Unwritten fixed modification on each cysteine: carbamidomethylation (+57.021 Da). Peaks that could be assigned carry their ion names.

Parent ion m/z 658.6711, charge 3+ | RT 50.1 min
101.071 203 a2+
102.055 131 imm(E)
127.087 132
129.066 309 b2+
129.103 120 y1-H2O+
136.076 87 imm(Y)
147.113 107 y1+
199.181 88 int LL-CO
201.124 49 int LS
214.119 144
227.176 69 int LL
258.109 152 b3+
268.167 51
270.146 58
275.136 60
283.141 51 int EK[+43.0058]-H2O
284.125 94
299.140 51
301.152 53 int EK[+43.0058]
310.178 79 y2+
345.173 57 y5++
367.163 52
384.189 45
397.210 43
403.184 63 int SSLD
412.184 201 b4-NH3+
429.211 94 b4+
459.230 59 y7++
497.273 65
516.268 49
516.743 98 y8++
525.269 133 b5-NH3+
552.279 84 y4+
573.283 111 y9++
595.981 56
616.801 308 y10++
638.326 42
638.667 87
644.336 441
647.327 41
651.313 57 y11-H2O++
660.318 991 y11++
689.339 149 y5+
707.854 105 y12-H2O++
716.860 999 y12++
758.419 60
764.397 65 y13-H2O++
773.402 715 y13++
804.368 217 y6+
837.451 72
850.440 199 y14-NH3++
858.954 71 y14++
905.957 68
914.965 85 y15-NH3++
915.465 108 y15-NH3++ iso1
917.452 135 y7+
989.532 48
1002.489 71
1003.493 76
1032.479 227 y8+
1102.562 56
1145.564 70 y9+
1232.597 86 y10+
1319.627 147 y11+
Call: GAEK[+43.0058]LLSSLDIDHNQYK (prob. 0.85); or [+43.0058]-GAEKLLSSLDIDHNQYK (prob. 0.15)
Chemical formula: C85H136N24O30
Calculated monoisotopic mass: 1972.9854 Da
Precursor mass error: +3.1 ppm
Matched intensity: 78%
Bonds covered: 14 of 16
Order taken from the database: G1-A2, N14-Q15

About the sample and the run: The specimen is from Homo sapiens. The sample: clinical group: histologically normal; time: adult; material: heart; extract: basic reversed-phase peptide fractionation; method: basic reversed-phase fractionation, LTQ Orbitrap Velos; fraction: 25. Protein digestion was performed with trypsin. The spectra were recorded with HCD fragmentation.